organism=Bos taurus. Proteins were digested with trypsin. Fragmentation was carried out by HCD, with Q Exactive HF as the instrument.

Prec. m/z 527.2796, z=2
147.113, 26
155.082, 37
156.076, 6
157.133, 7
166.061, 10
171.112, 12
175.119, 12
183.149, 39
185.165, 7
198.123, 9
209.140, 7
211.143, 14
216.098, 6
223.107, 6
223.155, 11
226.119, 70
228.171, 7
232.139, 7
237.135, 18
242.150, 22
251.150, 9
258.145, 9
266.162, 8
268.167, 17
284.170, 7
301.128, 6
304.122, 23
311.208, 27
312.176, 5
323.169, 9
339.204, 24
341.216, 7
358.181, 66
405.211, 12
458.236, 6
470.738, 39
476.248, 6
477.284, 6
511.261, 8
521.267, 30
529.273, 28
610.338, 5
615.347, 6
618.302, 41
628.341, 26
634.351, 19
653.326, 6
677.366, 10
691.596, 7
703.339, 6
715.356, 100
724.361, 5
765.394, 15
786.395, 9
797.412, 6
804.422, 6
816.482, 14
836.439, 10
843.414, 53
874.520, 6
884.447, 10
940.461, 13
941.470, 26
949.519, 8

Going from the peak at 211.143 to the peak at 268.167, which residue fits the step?
A gap of 57.024 fits glycine (G), residue mass 57.021.

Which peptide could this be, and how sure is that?
  IPGAPPASMGR (prob. 99%)

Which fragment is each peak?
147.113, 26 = unknown
155.082, 37 = PG internal
156.076, 6 = unknown
157.133, 7 = unknown
166.061, 10 = unknown
171.112, 12 = unknown
175.119, 12 = y1
183.149, 39 = a2
185.165, 7 = unknown
198.123, 9 = unknown
209.140, 7 = unknown
211.143, 14 = b2
216.098, 6 = unknown
223.107, 6 = unknown
223.155, 11 = unknown
226.119, 70 = PGA internal
228.171, 7 = unknown
232.139, 7 = y2
237.135, 18 = unknown
242.150, 22 = unknown
251.150, 9 = unknown
258.145, 9 = unknown
266.162, 8 = unknown
268.167, 17 = b3
284.170, 7 = unknown
301.128, 6 = unknown
304.122, 23 = unknown
311.208, 27 = a4
312.176, 5 = unknown
323.169, 9 = PGAP internal
339.204, 24 = b4
341.216, 7 = unknown
358.181, 66 = y7 2+
405.211, 12 = unknown
458.236, 6 = unknown
470.738, 39 = y10 2+
476.248, 6 = unknown
477.284, 6 = unknown
511.261, 8 = unknown
521.267, 30 = unknown
529.273, 28 = unknown
610.338, 5 = unknown
615.347, 6 = unknown
618.302, 41 = y6
628.341, 26 = unknown
634.351, 19 = unknown
653.326, 6 = unknown
677.366, 10 = unknown
691.596, 7 = unknown
703.339, 6 = unknown
715.356, 100 = y7
724.361, 5 = unknown
765.394, 15 = unknown
786.395, 9 = y8
797.412, 6 = unknown
804.422, 6 = unknown
816.482, 14 = unknown
836.439, 10 = unknown
843.414, 53 = y9
874.520, 6 = unknown
884.447, 10 = unknown
940.461, 13 = y10
941.470, 26 = unknown
949.519, 8 = unknown